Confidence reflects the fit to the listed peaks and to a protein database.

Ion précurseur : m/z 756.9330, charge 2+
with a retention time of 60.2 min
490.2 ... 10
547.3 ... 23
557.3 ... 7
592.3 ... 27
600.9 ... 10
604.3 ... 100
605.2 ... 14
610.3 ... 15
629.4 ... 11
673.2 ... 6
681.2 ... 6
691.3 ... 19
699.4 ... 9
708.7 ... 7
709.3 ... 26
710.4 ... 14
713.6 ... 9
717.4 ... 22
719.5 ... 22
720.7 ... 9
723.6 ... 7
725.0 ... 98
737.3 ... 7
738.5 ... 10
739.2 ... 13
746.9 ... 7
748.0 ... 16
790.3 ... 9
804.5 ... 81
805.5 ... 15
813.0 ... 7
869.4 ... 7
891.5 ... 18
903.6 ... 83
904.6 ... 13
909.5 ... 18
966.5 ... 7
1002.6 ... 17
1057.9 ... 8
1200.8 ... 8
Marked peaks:
490.2  y3 +GK[+229.1629]G
547.3  y4 +G
604.3  y5 +G
717.4  y6 +I
804.5  y7 +S
903.6  y8 +V
1002.6  y9 +V
1200.8  y11 +PT
600.9  y11(2+)
629.4  y12(2+) +G
713.6  y14(2+) +PA
610.3  b7
709.3  b8 +V
909.5  b10 +SI
966.5  b11 +G
719.5  b14(2+) +GGK[+229.1629]
699.4  y6-H2O
592.3  b7-H2O
691.3  b8-H2O
891.5  b10-H2O
748.0  p-H2O(2+)
605.2  y5 iso1
710.4  b8 iso1
805.5  y7 iso1
904.6  y8 iso1
Top hit: SPAGPTVVSIGGGK[+229.1629]G
Certainty: secure, 99%
Formula: C63[13C]4H114N17[15N]O21
Calculated monoisotopic mass: 1511.8510 Da
Precursor mass error: +0.3 ppm
Backbone bonds with an ion: 11 of 14
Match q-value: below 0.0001
Source protein: Dopamine beta-hydroxylase (DBH, P09172)
Location: 603-617
Species: Homo sapiens
Stretches of unproven order: P2-A3, P5-T6, G13-K14

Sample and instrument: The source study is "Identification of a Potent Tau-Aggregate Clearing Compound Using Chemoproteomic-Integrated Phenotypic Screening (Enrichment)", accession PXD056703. Sample from Homo sapiens. Experimental condition: strain: SH-SY5Y; material: cell lysate; extract: streptavidin enrichment of probe-labelled proteins. Protease: trypsin. The measurements used Orbitrap Fusion Lumos as the mass spectrometer and CID for fragmentation. Expect fragment mass errors of up to 0.5 m/z.